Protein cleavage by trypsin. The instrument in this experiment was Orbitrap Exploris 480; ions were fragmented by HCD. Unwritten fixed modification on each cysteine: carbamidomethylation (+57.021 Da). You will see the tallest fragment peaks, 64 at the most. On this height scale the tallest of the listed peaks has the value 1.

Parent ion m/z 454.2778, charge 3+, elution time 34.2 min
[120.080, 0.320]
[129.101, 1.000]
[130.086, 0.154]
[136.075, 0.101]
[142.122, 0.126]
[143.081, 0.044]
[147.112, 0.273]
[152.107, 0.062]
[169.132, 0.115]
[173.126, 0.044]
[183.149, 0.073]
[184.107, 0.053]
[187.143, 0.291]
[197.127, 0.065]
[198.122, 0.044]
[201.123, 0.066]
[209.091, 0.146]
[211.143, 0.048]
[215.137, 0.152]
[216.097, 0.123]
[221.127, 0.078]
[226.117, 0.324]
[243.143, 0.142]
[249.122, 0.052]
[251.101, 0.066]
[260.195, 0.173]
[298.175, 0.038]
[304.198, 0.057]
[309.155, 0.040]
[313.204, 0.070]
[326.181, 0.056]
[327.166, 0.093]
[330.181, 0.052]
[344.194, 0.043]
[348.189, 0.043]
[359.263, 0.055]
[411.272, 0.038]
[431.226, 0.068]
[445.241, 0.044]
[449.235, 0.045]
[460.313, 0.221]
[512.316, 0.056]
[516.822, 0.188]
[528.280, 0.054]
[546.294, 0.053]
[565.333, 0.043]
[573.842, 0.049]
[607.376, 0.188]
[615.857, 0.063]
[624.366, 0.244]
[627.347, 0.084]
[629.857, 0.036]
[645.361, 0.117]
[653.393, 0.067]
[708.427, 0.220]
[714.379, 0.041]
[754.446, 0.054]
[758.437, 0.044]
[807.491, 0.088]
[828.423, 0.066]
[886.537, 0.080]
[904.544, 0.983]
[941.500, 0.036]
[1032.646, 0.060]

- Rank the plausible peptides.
  LTNKPVTFTVIK (near certain, 99%)

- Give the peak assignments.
  120.080  Imm-F
129.101  y1-H2O
130.086  y1-NH3
147.112  y1
173.126  internal VT-CO
187.143  a2
197.127  b2-H2O
201.123  internal VT
215.137  b2
216.097  internal TN
221.127  internal TF-CO
243.143  internal NK
249.122  internal TF
260.195  y2
298.175  internal PVT
330.181  internal VTF-H2O
348.189  internal VTF
359.263  y3
445.241  internal PVTF
449.235  internal VTFT
460.313  y4
516.822  y9(2+)
565.333  y10-NH3(2+)
573.842  y10(2+)
607.376  y5
615.857  y11-NH3(2+)
624.366  y11(2+)
645.361  internal PVTFTV
653.393  b6
708.427  y6
754.446  b7
807.491  y7
886.537  y8-H2O
904.544  y8
1032.646  y9

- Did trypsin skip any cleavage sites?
  None were missed.

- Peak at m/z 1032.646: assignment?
  Peak at m/z 1032.646, assigned y9: the last 9 residues (KPVTFTVIK), charge 1+.

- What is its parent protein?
  Mitochondrial import inner membrane translocase subunit Tim21 (CELE_F32A11.1, O62198), residues 143 to 154.

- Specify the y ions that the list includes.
  y1, y2, y3, y4, y5, y6, y7, y8, y9, y10 and y11.